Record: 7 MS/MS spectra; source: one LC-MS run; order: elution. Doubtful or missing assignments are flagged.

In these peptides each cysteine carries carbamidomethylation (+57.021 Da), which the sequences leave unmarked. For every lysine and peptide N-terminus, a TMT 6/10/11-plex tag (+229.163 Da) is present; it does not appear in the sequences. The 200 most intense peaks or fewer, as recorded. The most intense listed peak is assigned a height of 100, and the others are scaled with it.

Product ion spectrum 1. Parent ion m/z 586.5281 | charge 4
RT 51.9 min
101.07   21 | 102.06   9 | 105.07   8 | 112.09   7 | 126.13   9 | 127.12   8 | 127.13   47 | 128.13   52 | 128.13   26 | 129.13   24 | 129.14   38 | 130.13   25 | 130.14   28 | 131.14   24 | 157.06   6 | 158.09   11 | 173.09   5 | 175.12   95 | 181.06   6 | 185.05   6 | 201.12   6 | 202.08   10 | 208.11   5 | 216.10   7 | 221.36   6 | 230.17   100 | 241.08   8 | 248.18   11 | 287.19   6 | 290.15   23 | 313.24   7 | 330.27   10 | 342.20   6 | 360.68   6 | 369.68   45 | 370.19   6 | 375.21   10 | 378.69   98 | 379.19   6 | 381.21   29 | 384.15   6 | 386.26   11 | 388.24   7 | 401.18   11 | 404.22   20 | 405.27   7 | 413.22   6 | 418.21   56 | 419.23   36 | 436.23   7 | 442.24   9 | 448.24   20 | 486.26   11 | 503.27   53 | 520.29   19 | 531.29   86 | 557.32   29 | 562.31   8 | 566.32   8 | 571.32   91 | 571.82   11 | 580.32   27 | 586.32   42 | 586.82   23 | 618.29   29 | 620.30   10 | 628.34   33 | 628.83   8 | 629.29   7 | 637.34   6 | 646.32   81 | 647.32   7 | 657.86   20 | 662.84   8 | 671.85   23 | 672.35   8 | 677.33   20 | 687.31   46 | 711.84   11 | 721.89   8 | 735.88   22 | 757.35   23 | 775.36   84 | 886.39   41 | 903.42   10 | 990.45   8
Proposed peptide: GTDDS(+79.97)PKNSQEDLQDR
Confidence in the match: high
Not ruled out: none
Explained peaks: {"175.12": "y1", "290.15": "y2", "418.21": "y3", "531.29": "y4", "646.32": "y5", "775.36": "y6", "903.42": "y7", "990.45": "y8", "287.19": "b1", "388.24": "b2", "503.27": "b3", "618.29": "b4", "620.30": "b7^2+", "677.33": "b8^2+", "158.09": "y1-17", "401.18": "y3-17", "629.29": "y5-17", "757.35": "y6-18", "886.39": "y7-17", "687.31": "b5-98", "571.32": "b7-98^2+", "628.34": "b8-98^2+", "671.85": "b9-98^2+", "711.84": "b9-18^2+", "735.88": "b10-98^2+", "202.08": "int NS", "216.10": "int SQ", "101.07": "immonium Q", "102.06": "immonium E", "112.09": "immonium R-17", "230.17": "cleaved tag", "126.13": "tag reporter", "127.12": "tag reporter", "127.13": "tag reporter", "128.13": "tag reporter", "128.13": "tag reporter", "129.13": "tag reporter", "129.14": "tag reporter", "130.13": "tag reporter", "130.14": "tag reporter", "131.14": "tag reporter", "571.82": "b7-98^2+ 13C", "647.32": "y5 13C"}

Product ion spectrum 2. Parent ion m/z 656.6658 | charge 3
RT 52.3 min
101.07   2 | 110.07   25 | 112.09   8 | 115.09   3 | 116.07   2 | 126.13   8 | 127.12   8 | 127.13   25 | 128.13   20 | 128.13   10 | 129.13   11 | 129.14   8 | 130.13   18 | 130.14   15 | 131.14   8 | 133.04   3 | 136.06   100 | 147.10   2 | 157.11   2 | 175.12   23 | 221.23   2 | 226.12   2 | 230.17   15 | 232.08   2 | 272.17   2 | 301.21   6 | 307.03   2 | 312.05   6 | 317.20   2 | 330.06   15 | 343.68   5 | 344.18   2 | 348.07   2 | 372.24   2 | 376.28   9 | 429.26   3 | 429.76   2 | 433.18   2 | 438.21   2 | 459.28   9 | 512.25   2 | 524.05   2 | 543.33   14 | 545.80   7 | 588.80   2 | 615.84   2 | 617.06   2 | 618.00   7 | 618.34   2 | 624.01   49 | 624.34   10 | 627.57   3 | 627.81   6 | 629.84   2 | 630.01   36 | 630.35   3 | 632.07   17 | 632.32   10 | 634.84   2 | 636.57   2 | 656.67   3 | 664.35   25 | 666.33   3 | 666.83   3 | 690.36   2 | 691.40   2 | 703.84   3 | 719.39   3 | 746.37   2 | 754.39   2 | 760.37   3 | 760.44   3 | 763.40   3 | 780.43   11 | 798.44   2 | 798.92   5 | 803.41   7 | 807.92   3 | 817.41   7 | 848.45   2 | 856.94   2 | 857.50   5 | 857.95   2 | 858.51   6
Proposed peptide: AASPYSQRPAS(+79.97)PTAVR
Confidence in the match: high
Not ruled out: none
Explained peaks: {"175.12": "y1", "543.33": "y5", "301.21": "b1", "372.24": "b2", "459.28": "b3", "719.39": "b5", "545.80": "b8^2+", "629.84": "b10^2+", "157.11": "y1-18", "780.43": "y8-98", "664.35": "b11-98^2+", "763.40": "b13-98^2+", "798.92": "b14-98^2+", "848.45": "b15-98^2+", "691.40": "a5", "624.01": "precursor-98^3+", "656.67": "precursor^3+", "101.07": "immonium Q", "112.09": "immonium R-17", "230.17": "cleaved tag", "126.13": "tag reporter", "127.12": "tag reporter", "127.13": "tag reporter", "128.13": "tag reporter", "128.13": "tag reporter", "129.13": "tag reporter", "129.14": "tag reporter", "130.13": "tag reporter", "130.14": "tag reporter", "131.14": "tag reporter", "624.34": "precursor-98^3+ 13C"}

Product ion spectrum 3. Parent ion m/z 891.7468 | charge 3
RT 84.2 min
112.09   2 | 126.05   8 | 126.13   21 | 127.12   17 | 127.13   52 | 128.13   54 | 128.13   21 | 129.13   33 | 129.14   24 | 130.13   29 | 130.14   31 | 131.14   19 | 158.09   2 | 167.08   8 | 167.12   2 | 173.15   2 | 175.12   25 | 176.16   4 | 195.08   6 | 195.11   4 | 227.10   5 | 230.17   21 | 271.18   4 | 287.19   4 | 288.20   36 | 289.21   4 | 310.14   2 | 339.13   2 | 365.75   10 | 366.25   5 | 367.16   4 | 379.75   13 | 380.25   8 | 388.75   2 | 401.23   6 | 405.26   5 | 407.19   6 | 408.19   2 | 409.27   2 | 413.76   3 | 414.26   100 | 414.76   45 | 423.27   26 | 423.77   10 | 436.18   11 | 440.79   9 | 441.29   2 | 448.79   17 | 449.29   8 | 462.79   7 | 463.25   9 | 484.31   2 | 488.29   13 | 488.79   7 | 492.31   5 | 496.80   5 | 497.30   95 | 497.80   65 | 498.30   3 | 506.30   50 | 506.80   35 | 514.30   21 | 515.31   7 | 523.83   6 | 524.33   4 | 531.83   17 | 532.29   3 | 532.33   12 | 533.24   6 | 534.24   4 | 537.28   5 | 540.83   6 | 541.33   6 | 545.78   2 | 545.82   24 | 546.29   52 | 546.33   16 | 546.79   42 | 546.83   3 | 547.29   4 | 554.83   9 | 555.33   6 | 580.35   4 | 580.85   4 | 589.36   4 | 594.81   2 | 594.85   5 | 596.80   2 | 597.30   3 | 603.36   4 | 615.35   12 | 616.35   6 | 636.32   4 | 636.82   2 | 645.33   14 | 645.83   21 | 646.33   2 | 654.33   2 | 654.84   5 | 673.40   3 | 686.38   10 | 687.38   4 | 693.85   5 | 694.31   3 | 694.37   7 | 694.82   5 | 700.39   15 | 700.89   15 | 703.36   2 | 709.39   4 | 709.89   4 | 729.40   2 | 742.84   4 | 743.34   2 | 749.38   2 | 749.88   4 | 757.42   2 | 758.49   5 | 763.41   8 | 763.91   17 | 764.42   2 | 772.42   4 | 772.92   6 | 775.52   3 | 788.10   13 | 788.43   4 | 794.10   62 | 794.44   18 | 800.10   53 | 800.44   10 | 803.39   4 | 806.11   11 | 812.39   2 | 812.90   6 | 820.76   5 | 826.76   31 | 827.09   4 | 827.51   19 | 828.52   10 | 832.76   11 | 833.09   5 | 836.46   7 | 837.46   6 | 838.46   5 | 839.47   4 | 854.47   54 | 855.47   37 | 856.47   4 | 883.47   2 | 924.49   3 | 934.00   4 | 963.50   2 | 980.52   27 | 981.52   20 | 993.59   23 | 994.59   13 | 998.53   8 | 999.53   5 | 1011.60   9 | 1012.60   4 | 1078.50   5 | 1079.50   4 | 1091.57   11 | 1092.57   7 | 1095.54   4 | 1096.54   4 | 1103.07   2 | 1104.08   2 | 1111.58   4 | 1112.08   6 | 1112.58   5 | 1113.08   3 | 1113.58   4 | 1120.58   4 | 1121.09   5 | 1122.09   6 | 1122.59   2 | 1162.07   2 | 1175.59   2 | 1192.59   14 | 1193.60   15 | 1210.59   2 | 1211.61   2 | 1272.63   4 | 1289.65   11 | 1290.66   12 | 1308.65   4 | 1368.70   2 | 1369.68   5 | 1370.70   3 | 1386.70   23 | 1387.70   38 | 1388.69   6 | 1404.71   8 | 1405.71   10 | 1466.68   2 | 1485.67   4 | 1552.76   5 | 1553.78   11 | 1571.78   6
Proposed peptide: YYLRVS(+79.97)TVTT(+79.97)HSSDSEVPSR
Confidence in the match: very low
Not ruled out: YYLRVS(+79.97)TVT(+79.97)THSSDSEVPSR [very low]; YYLRVS(+79.97)TVTTHS(+79.97)SDSEVPSR [very low]
The fragments leave the site open.
Explained peaks (best match): {"175.12": "y1", "462.79": "b5^2+", "1091.57": "b6", "546.29": "b6^2+", "1192.59": "b7", "596.80": "b7^2+", "158.09": "y1-17", "993.59": "b6-98", "497.30": "b6-98^2+", "537.28": "b6-18^2+", "1175.59": "b7-17", "112.09": "immonium R-17", "126.13": "tag reporter", "127.12": "tag reporter", "127.13": "tag reporter", "128.13": "tag reporter", "128.13": "tag reporter", "129.13": "tag reporter", "129.14": "tag reporter", "130.13": "tag reporter", "130.14": "tag reporter", "131.14": "tag reporter", "497.80": "b6-98^2+ 13C", "498.30": "b6-98^2+ 13C2", "546.79": "b6^2+ 13C", "547.29": "b6^2+ 13C2", "994.59": "b6-98 13C", "1092.57": "b6 13C", "1193.60": "b7 13C"}

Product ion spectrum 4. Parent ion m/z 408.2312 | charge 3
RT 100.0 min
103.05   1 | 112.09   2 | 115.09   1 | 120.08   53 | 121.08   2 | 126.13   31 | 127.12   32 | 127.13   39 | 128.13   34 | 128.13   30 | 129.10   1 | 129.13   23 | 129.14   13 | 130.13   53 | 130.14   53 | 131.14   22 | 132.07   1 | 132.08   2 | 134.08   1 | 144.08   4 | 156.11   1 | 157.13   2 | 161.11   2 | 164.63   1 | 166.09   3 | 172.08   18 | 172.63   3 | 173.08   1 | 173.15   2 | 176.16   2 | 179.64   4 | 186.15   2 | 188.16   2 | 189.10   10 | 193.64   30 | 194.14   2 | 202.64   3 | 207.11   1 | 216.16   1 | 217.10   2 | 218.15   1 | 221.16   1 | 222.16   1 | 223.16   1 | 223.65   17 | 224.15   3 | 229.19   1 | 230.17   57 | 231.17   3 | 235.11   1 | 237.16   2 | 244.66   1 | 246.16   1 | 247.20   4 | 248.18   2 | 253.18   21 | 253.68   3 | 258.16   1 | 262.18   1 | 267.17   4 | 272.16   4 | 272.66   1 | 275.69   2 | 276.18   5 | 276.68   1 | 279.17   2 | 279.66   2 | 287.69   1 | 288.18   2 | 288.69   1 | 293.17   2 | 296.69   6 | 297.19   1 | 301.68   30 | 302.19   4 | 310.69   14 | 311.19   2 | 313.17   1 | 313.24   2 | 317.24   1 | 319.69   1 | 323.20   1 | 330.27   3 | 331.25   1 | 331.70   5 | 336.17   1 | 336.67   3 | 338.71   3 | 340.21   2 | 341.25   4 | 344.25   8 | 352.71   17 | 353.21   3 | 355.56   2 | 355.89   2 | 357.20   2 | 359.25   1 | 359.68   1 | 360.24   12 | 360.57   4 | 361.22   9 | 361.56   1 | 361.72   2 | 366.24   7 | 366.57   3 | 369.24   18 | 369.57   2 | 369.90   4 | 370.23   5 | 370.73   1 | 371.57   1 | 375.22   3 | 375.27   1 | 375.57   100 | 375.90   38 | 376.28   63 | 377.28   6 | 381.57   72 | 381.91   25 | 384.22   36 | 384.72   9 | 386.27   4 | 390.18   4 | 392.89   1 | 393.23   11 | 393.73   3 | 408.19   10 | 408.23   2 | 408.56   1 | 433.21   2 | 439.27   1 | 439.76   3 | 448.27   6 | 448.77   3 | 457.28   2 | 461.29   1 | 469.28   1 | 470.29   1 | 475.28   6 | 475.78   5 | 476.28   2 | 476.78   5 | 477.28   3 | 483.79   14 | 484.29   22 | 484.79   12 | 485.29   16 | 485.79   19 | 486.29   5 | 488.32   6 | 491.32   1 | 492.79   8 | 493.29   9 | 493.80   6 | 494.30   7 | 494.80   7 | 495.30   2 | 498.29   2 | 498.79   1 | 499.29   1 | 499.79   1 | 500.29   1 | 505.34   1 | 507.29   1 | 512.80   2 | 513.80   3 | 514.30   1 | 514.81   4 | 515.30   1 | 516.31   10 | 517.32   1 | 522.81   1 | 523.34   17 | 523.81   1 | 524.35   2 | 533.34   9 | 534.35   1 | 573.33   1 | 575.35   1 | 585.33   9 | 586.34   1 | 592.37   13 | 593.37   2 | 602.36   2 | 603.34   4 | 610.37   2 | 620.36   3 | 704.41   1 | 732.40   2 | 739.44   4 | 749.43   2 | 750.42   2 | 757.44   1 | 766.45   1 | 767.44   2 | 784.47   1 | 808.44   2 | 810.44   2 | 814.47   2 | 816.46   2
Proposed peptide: RFSSNLNR
Confidence in the match: very low
Not ruled out: none
Explained peaks: {"386.27": "b1", "193.64": "b1^2+", "533.34": "b2", "267.17": "b2^2+", "310.69": "b3^2+", "336.67": "y6-18^2+", "516.31": "b2-17", "602.36": "b3-18", "603.34": "b3-17", "301.68": "b3-18^2+", "112.09": "immonium R-17", "120.08": "immonium F", "230.17": "cleaved tag", "126.13": "tag reporter", "127.12": "tag reporter", "127.13": "tag reporter", "128.13": "tag reporter", "128.13": "tag reporter", "129.13": "tag reporter", "129.14": "tag reporter", "130.13": "tag reporter", "130.14": "tag reporter", "131.14": "tag reporter", "121.08": "immonium F 13C", "194.14": "b1^2+ 13C", "231.17": "cleaved tag 13C", "302.19": "b3-18^2+ 13C", "311.19": "b3^2+ 13C", "517.32": "b2-17 13C"}

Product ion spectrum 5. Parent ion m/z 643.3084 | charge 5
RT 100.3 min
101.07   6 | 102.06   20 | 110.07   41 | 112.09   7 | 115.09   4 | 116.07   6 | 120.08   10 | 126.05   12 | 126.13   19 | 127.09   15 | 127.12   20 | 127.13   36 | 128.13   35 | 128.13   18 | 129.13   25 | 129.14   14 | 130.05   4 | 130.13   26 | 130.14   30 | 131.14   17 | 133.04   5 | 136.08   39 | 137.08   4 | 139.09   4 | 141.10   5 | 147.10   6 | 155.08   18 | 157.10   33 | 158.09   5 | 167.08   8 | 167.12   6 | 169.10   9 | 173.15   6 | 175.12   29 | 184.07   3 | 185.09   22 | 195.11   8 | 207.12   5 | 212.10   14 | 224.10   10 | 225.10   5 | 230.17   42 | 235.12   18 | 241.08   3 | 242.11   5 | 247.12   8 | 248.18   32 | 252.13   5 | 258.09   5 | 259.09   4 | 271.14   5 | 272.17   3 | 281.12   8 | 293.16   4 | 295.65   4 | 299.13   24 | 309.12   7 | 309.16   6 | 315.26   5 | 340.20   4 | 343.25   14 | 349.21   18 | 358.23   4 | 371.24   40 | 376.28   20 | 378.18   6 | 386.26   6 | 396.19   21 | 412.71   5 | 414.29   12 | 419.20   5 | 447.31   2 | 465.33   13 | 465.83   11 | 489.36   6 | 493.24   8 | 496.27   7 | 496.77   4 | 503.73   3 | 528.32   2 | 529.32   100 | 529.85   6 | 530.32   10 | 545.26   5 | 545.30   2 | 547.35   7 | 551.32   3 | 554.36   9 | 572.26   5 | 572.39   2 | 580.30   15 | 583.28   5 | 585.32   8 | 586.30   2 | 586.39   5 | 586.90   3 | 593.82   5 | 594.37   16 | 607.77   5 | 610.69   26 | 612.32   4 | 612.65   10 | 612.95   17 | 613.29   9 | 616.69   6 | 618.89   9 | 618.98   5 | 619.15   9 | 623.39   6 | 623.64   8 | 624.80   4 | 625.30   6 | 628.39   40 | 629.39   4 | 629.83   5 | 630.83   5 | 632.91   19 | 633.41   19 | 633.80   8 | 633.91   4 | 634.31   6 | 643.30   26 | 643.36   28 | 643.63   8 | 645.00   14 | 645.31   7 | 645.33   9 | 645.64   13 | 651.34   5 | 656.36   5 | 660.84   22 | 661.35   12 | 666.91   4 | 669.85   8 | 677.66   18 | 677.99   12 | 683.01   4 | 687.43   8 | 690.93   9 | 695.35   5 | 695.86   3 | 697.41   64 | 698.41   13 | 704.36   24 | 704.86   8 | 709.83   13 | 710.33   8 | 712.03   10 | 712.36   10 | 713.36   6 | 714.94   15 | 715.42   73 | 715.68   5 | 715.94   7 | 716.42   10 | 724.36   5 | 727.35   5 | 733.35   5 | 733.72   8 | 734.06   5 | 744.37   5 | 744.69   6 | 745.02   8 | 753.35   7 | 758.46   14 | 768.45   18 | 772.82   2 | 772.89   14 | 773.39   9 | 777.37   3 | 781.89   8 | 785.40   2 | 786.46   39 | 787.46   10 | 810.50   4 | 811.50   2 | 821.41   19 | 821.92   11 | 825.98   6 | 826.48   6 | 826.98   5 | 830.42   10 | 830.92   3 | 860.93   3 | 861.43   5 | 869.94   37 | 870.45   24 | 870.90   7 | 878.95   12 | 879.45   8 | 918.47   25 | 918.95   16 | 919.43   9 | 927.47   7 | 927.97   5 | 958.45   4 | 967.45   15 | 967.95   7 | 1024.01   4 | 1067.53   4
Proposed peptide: LADVSAPSGGPPPPHS(+79.97)PYSGPPSRGS(+79.97)PVR
Confidence in the match: very low
Not ruled out: LADVSAPSGGPPPPHSPYS(+79.97)GPPSRGS(+79.97)PVR [very low]; LADVSAPS(+79.97)GGPPPPHSPYSGPPSRGS(+79.97)PVR [very low]; LADVSAPSGGPPPPHSPY(+79.97)SGPPSRGS(+79.97)PVR [very low]
The fragments leave the site open.
Explained peaks (best match): {"175.12": "y1", "371.24": "y3", "545.26": "y10^2+", "343.25": "b1", "414.29": "b2", "529.32": "b3", "628.39": "b4", "715.42": "b5", "786.46": "b6", "158.09": "y1-17", "733.35": "y6-18", "496.27": "y10-98^2+", "669.85": "y13-98^2+", "709.83": "y13-18^2+", "753.35": "y14-98^2+", "967.45": "y18-98^2+", "697.41": "b5-18", "768.45": "b6-18", "315.26": "a1", "687.43": "a5", "758.46": "a6", "212.10": "int GGP", "224.10": "int PSG-18", "242.11": "int PSG", "252.13": "int GPP", "299.13": "int PSGG", "309.16": "int GGPP", "396.19": "int PSGGP", "493.24": "int PSGGPP", "110.07": "immonium H", "112.09": "immonium R-17", "136.08": "immonium Y", "230.17": "cleaved tag", "126.13": "tag reporter", "127.12": "tag reporter", "127.13": "tag reporter", "128.13": "tag reporter", "128.13": "tag reporter", "129.13": "tag reporter", "129.14": "tag reporter", "130.13": "tag reporter", "130.14": "tag reporter", "131.14": "tag reporter", "137.08": "immonium Y 13C", "496.77": "y10-98^2+ 13C", "530.32": "b3 13C", "629.39": "b4 13C", "698.41": "b5-18 13C", "710.33": "y13-18^2+ 13C", "716.42": "b5 13C", "787.46": "b6 13C", "967.95": "y18-98^2+ 13C"}

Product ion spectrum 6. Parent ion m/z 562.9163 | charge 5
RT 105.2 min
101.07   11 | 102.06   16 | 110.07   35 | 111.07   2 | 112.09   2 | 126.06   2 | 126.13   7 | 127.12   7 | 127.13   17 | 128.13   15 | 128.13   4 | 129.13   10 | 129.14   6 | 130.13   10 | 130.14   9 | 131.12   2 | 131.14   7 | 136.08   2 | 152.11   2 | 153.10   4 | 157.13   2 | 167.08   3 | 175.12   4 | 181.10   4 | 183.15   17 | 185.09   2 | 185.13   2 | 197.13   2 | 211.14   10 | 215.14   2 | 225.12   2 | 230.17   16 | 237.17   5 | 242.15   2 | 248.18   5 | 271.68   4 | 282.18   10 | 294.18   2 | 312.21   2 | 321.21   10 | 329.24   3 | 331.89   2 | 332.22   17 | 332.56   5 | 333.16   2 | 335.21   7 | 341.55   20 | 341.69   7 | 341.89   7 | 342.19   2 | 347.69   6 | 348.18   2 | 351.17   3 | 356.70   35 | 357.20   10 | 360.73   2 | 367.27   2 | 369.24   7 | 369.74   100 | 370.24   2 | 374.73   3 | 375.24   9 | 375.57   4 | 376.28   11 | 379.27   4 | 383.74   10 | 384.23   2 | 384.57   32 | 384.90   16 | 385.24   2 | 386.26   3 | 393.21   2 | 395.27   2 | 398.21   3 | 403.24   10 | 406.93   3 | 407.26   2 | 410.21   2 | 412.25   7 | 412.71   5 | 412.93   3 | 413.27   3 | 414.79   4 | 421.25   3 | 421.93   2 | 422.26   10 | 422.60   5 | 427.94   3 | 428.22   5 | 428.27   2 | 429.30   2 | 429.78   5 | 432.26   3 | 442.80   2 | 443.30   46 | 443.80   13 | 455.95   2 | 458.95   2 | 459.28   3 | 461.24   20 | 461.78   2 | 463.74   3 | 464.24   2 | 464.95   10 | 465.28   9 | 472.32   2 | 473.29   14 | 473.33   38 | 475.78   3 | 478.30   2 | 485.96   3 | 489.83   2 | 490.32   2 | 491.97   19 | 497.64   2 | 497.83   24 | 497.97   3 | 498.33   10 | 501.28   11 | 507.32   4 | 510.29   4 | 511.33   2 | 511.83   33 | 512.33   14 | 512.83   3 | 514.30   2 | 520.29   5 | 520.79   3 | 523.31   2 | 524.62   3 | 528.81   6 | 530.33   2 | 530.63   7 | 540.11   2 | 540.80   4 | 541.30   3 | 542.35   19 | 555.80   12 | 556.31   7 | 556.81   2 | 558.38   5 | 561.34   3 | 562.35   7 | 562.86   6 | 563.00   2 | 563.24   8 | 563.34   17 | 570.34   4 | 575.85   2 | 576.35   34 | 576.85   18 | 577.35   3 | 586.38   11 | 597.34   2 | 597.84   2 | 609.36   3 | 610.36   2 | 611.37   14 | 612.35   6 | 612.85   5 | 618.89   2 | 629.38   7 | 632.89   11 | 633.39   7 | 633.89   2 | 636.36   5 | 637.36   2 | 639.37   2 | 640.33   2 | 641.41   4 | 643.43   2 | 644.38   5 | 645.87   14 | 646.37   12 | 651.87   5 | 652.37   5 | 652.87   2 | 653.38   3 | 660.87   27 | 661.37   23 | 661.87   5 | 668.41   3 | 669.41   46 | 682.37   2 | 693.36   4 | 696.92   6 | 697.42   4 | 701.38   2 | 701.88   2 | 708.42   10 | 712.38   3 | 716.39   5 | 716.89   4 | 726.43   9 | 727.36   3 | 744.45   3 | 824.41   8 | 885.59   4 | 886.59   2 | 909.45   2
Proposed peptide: KVAAGHELQPLAIVDQRPSS(+79.97)R
Confidence in the match: low
Not ruled out: KVAAGHELQPLAIVDQRPS(+79.97)SR [low]
The fragments leave the site open.
Explained peaks (best match): {"175.12": "y1", "379.27": "b3^2+", "414.79": "b4^2+", "885.59": "b5", "443.30": "b5^2+", "511.83": "b6^2+", "341.55": "b6^3+", "576.35": "b7^2+", "384.57": "b7^3+", "632.89": "b8^2+", "422.26": "b8^3+", "696.92": "b9^2+", "464.95": "b9^3+", "428.22": "y4-98", "712.38": "y6-98", "356.70": "y6-98^2+", "463.74": "y8-98^2+", "520.29": "y9-98^2+", "555.80": "y10-98^2+", "612.35": "y11-98^2+", "660.87": "y12-98^2+", "242.15": "int VAA", "282.18": "int PLA", "395.27": "int PLAI", "609.36": "int PLAIVD", "101.07": "immonium Q", "102.06": "immonium E", "110.07": "immonium H", "112.09": "immonium R-17", "230.17": "cleaved tag", "126.13": "tag reporter", "127.12": "tag reporter", "127.13": "tag reporter", "128.13": "tag reporter", "128.13": "tag reporter", "129.13": "tag reporter", "129.14": "tag reporter", "130.13": "tag reporter", "130.14": "tag reporter", "131.14": "tag reporter", "111.07": "immonium H 13C", "341.89": "b6^3+ 13C", "357.20": "y6-98^2+ 13C", "384.90": "b7^3+ 13C", "385.24": "b7^3+ 13C2", "422.60": "b8^3+ 13C", "443.80": "b5^2+ 13C", "464.24": "y8-98^2+ 13C", "465.28": "b9^3+ 13C", "512.33": "b6^2+ 13C", "512.83": "b6^2+ 13C2", "520.79": "y9-98^2+ 13C", "556.31": "y10-98^2+ 13C", "556.81": "y10-98^2+ 13C2", "576.85": "b7^2+ 13C", "577.35": "b7^2+ 13C2", "610.36": "int PLAIVD 13C", "612.85": "y11-98^2+ 13C", "633.39": "b8^2+ 13C", "633.89": "b8^2+ 13C2", "661.37": "y12-98^2+ 13C", "661.87": "y12-98^2+ 13C2", "697.42": "b9^2+ 13C", "886.59": "b5 13C"}

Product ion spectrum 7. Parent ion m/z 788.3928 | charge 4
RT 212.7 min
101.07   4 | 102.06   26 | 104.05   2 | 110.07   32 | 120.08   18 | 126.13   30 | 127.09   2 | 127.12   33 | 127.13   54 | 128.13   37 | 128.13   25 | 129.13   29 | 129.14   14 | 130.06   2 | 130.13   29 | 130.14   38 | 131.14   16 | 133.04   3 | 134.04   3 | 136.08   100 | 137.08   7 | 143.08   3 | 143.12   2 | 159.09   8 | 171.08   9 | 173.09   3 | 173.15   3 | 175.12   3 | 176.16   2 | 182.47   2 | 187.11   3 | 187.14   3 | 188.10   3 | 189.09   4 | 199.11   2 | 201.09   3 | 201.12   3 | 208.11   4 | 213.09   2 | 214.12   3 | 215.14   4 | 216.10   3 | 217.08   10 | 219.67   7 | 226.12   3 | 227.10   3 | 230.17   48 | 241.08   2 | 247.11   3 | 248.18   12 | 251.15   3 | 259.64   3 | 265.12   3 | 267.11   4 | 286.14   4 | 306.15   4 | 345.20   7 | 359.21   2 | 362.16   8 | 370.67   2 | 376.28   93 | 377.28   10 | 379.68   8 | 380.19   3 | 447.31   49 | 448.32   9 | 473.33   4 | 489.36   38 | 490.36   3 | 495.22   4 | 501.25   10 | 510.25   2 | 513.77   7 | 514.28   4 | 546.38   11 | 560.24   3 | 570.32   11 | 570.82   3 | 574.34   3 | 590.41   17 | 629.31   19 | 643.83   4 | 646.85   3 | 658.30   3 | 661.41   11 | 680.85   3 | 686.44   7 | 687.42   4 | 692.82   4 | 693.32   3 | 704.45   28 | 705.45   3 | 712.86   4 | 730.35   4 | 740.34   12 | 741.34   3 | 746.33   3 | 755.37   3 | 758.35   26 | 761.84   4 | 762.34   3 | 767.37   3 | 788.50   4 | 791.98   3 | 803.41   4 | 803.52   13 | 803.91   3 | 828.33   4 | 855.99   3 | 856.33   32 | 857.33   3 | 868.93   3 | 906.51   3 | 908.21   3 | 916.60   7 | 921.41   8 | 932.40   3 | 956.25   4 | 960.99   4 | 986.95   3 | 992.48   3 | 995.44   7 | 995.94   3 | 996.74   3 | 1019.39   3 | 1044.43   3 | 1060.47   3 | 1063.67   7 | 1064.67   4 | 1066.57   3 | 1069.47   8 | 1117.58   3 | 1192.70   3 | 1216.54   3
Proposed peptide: DSS(+79.97)QEYTDSTGIDLHEFLVNTLK
Confidence in the match: low
Not ruled out: DS(+79.97)SQEYTDSTGIDLHEFLVNTLK [very low]
The fragments leave the site open.
Explained peaks (best match): {"376.28": "y1", "489.36": "y2", "590.41": "y3", "704.45": "y4", "803.52": "y5", "916.60": "y6", "1063.67": "y7", "1066.57": "y17^2+", "345.20": "b1", "856.33": "b5", "1019.39": "b6", "1044.43": "b16^2+", "686.44": "y4-18", "687.42": "y4-17", "855.99": "y13-17^2+", "906.51": "y14-17^2+", "501.25": "b3-98", "629.31": "b4-98", "758.35": "b5-98", "921.41": "b6-98", "828.33": "a5", "171.08": "int ST-18", "187.14": "int TL-28", "188.10": "int NT-28", "189.09": "int ST", "214.12": "int VN", "215.14": "int TL", "216.10": "int NT", "217.08": "int TD", "247.11": "int YT-18", "251.15": "int LH", "265.12": "int YT", "267.11": "int HE", "286.14": "int GID", "380.19": "int LHE", "495.22": "int DLHE", "101.07": "immonium Q", "102.06": "immonium E", "110.07": "immonium H", "120.08": "immonium F", "136.08": "immonium Y", "230.17": "cleaved tag", "126.13": "tag reporter", "127.12": "tag reporter", "127.13": "tag reporter", "128.13": "tag reporter", "128.13": "tag reporter", "129.13": "tag reporter", "129.14": "tag reporter", "130.13": "tag reporter", "130.14": "tag reporter", "131.14": "tag reporter", "137.08": "immonium Y 13C", "377.28": "y1 13C", "490.36": "y2 13C", "705.45": "y4 13C", "857.33": "b5 13C", "1064.67": "y7 13C"}

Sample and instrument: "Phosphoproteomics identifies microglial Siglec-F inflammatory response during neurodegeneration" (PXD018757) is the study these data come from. Sampled organism(s): Mus musculus. Sample details: method: TMT labelled, phosphopeptide enrichment, LC-MS/MS. Cleaved with trypsin. Ions fragmented via HCD.